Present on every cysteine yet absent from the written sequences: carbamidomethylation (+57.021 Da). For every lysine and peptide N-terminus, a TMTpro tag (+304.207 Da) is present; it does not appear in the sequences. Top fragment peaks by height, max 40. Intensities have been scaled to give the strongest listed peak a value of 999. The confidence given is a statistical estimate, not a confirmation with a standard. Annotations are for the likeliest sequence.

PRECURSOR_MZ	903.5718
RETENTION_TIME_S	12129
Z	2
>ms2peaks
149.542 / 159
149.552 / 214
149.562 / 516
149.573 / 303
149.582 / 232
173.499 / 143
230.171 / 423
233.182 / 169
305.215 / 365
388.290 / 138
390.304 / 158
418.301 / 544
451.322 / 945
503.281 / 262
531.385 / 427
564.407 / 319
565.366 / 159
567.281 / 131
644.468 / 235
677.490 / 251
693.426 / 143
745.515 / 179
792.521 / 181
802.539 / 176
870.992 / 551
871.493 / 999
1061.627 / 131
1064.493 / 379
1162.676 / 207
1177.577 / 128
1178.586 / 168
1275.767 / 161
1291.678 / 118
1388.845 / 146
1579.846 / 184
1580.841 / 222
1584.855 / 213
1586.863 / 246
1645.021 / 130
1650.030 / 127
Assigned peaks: {"451.322": "y1 +K", "565.366": "y2 +N", "693.426": "y3 +Q", "1061.627": "y7", "1162.676": "y8 +T", "1275.767": "y9 +L", "1388.845": "y10 +L", "418.301": "b1 +L", "531.385": "b2 +L", "644.468": "b3 +L", "745.515": "b4 +T", "802.539": "b5 +G", "390.304": "a1", "305.215": "whole tag"}
First choice: LLLTGTPLQNK, 75% / ILLTGTPLQNK, 20%
Leucine and isoleucine cannot be told apart here.

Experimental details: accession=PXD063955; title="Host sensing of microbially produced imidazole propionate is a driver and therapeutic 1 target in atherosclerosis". The material is from Mus musculus. The peptides come from proteins digested with trypsin. The instrument in this experiment was Orbitrap Fusion; ions were fragmented by HCD.